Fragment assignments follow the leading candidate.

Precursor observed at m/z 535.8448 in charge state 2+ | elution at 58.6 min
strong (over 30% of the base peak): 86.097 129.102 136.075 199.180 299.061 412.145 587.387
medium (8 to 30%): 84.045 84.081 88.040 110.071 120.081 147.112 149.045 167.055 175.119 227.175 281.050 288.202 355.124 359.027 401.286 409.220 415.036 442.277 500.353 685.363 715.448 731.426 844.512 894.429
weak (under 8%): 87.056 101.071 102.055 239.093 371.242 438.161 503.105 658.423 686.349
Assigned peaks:
147.112: y1 +K
731.426: y6
844.512: y7 +L
227.175: b2 +LL
129.102: y1-H2O
199.180: a2
84.045: immonium E-H2O
84.081: immonium K-NH3
86.097: immonium L/I
88.040: immonium D
102.055: immonium E
Best hit: LLLEDLVKK (90%)
Elemental formula: C50H91N11O14 | Matched intensity: 38% | Cleavages seen: 3 of 8 | Taxon: Homo sapiens

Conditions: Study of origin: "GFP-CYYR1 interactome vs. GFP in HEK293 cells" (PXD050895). The sample analysed here came from Homo sapiens. Recorded for this sample: strain: HEK293; material: cell lysate; extract: GFP-Trap affinity pull-down. The digestion used trypsin. Fragmentation by HCD; spectra measured on Q Exactive HF-X.